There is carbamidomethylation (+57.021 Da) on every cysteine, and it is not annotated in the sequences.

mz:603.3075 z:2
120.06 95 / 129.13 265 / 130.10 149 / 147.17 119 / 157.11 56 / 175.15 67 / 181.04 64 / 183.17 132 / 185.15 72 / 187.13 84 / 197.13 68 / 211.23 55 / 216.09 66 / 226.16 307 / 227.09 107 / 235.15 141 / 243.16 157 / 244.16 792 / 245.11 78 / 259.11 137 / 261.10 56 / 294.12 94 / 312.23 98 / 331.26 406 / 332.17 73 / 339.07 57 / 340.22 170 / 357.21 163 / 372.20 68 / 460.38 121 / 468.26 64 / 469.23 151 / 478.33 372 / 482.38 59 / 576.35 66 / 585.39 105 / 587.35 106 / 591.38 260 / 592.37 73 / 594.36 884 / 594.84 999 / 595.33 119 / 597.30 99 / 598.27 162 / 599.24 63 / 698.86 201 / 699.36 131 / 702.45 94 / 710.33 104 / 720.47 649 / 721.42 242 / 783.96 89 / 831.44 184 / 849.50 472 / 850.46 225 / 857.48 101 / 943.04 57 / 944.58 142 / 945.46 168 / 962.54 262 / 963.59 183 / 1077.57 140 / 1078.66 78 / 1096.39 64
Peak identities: 147.17 y1, 331.26 y3, 478.33 y4, 591.38 y5, 720.47 y6, 849.50 y7, 1077.57 y9, 357.21 b3, 129.13 y1-H2O, 460.38 y4-H2O, 702.45 y6-H2O, 831.44 y7-H2O, 340.22 b3-NH3, 468.26 b4-H2O, 469.23 b4-NH3, 597.30 b5-H2O, 598.27 b5-NH3, 710.33 b6-H2O, 857.48 b7-H2O, 945.46 b8-NH3, 216.09 a2, 587.35 a5, 226.16 b2-H2O or y2-H2O, 244.16 b2 or y2, 944.58 y8-H2O or b8-H2O, 962.54 y8 or b8, 594.36 prec-H2O^2, 120.06 imm F, 592.37 y5 iso1, 599.24 b5-NH3 iso1, 721.42 y6 iso1, 850.46 y7 iso1, 1078.66 y9 iso1
Peptide call: QDLEEIFSPK (99%)
Mods: none
Error: +2.4 ppm
Neutral mass: 1204.600 Da
Order taken from the database: D2-L3, S8-P9

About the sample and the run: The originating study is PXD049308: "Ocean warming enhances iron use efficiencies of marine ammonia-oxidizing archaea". The origin of the sample is Nitrosopumilus maritimus SCM1. The sample: strain: SCM1; material: whole cells; medium: trace metal clean medium with 1 mM ammonia. The protease here was trypsin. The data come from Orbitrap Fusion. Fragment m/z values are accurate only to about 0.5.